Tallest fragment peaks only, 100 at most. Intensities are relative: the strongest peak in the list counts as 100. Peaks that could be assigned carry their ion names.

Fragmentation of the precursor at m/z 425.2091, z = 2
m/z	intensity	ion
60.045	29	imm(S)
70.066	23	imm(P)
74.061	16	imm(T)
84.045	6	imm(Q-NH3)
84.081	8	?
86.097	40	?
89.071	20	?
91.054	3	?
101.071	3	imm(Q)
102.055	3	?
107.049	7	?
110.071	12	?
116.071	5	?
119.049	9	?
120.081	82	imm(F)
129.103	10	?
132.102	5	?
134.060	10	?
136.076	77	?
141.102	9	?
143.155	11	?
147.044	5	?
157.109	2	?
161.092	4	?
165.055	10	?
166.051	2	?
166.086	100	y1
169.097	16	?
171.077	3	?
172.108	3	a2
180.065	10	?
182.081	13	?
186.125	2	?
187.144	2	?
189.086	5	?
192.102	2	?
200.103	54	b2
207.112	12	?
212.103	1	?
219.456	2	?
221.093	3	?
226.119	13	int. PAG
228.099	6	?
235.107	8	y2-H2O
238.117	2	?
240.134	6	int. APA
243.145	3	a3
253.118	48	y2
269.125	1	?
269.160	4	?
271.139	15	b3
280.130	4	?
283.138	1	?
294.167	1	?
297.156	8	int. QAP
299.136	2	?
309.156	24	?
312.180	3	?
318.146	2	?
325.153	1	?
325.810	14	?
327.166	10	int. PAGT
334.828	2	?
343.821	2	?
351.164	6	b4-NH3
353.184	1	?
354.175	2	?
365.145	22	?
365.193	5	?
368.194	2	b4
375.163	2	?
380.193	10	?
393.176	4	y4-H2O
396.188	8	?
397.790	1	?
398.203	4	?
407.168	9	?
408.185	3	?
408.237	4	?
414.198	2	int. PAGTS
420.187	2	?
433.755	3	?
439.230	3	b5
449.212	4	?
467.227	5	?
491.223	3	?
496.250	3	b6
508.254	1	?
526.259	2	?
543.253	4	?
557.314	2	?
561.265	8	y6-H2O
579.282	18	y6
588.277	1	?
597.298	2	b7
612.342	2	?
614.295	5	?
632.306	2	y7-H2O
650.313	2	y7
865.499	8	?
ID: AQAPAGTSF [near certain, 99%]
Calculated monoisotopic mass: 848.4028 Da
Matched intensity: 49%
Cleavages seen: 7 of 8
Protein: Ankyrin repeat and KH domain-containing protein 1 (ANKHD1, Q8IWZ3)
Location: 2383-2391
Organism: Homo sapiens

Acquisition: Sample origin: Homo sapiens. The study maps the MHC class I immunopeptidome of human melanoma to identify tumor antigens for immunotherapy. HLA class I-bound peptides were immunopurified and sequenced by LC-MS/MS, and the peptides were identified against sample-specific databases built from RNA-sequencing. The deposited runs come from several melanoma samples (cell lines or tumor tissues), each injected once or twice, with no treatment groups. Recorded for this sample: extract: MHC class I immunoprecipitated peptides. Take into account that no protease digestion was applied to these peptides. Measurements were performed with orbitrap as the instrument.